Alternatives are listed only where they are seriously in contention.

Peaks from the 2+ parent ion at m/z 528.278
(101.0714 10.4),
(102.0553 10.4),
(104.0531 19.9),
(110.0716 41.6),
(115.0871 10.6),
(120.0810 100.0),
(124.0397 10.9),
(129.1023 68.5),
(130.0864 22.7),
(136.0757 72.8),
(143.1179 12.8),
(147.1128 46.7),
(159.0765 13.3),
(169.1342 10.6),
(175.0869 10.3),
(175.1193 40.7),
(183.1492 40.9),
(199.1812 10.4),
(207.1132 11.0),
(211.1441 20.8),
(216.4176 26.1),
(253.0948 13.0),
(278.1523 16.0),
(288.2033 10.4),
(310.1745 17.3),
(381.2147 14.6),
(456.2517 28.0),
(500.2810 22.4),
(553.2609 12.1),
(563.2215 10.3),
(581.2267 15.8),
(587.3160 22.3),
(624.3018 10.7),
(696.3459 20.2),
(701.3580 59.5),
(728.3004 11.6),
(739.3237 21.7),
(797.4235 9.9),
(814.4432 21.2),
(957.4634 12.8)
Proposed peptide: GSPLNSPLDR 99%
Mods: none
Formula: C44H74N14O16
Calculated mass: 1054.5407 Da
Source protein: Protein phosphatase 1 regulatory subunit 29 (ELFN2, Q5R3F8)
Assigned peaks: 175.1193 -> y1; 500.2810 -> y4; 587.3160 -> y5; 701.3580 -> y6; 814.4432 -> y7; 456.2517 -> y8^2; 797.4235 -> y7-17

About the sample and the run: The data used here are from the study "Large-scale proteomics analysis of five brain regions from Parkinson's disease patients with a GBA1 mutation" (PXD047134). Biological source: Homo sapiens. The sample: material: brain tissue; clinical group: control. The proteins were cleaved with trypsin. Instrument and fragmentation method: Q Exactive HF, HCD.